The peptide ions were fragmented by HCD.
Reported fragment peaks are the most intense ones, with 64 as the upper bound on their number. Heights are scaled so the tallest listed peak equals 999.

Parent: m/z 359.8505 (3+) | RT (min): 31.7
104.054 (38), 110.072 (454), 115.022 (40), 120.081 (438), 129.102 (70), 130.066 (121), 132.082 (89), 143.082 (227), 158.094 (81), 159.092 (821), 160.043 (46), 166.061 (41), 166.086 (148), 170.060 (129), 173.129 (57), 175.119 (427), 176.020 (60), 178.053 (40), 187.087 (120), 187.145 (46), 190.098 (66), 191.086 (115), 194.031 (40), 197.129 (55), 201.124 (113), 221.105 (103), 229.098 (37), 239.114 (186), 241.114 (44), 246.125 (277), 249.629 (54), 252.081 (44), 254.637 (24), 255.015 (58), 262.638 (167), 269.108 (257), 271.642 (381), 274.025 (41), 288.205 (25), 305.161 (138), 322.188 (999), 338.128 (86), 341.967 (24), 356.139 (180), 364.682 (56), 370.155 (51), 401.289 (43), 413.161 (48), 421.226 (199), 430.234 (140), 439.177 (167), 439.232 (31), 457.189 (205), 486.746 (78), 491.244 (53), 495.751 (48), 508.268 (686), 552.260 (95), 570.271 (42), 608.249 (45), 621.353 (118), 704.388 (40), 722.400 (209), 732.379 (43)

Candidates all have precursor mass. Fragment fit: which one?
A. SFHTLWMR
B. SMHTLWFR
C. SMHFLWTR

Answer: B
Matched ions (b and y): 2 for A, 12 for B and 5 for C.

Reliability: almost certain, 99%
Fragment ions:
104.05: imm M
110.07: imm H
120.08: imm F
158.09: y1-17
159.09: imm W
175.12: y1
191.09: a2
221.11: internal-HT-18
229.10: b4^2+
239.11: internal-HT
241.11: internal-MH-28
246.13: y3-17^2+
254.64: y3^2+
269.11: internal-MH
305.16: y2-17
322.19: y2
338.13: b3-18
356.14: b3
370.16: internal-MHT
421.23: y6-18^2+
430.23: y6^2+
439.18: b4-18
457.19: b4
486.75: y7-18^2+
491.24: y3-17
495.75: y7^2+
508.27: y3
552.26: b5-18
570.27: b5
621.35: y4
704.39: y5-18
722.40: y5